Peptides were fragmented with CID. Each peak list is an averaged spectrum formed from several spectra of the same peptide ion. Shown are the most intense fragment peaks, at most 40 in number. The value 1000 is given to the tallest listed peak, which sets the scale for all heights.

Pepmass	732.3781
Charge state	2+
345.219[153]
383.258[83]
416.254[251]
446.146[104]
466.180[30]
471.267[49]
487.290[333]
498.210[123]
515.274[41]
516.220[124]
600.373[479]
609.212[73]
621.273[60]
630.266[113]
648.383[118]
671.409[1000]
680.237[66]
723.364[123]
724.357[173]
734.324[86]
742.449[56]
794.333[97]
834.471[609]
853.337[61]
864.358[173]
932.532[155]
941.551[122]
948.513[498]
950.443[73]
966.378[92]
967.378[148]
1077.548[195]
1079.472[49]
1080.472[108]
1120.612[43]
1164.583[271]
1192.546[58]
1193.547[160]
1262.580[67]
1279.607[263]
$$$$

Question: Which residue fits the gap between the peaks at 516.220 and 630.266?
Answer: The interval measures 114.046 and matches asparagine (N), residue mass 114.043.

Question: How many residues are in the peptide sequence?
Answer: 14 amino acid residues.

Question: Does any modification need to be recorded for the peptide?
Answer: No modifications to list.

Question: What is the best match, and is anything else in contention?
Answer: AIDSENYALAAGLR (99%)

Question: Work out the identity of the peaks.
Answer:
345.219,y_3
416.254,y_4
487.290,y_5
600.373,y_6
671.409,y_7
834.471,y_8
948.513,y_9
1077.548,y_10
1164.583,y_11
1279.607,y_12
516.220,b_5
630.266,b_6
864.358,b_8
1262.580,y_12-NH3
498.210,b_5-H2O
723.364,p-H2O++
446.146,int DSEN